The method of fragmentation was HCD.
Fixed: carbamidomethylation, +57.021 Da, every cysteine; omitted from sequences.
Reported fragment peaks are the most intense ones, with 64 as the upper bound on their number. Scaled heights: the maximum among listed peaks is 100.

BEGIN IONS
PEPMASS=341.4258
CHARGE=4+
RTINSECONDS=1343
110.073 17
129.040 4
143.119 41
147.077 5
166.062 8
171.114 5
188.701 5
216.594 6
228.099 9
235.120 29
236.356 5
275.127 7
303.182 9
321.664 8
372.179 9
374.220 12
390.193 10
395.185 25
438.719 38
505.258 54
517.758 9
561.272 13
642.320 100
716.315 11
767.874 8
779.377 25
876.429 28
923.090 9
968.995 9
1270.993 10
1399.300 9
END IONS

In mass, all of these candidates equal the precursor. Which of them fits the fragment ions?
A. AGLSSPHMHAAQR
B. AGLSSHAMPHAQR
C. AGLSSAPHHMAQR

Answer: C

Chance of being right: 99%
Peak labels:
303.182 → y2
374.220 → y3
505.258 → y4
642.320 → y5
321.664 → y5++
779.377 → y6
390.193 → y6++
876.429 → y7
438.719 → y7++
517.758 → y9++
561.272 → y10++
143.119 → int(GL-CO)
171.114 → int(GL)
235.120 → int(PH)
275.127 → int(HH)
372.179 → int(PHH)
110.073 → immonium H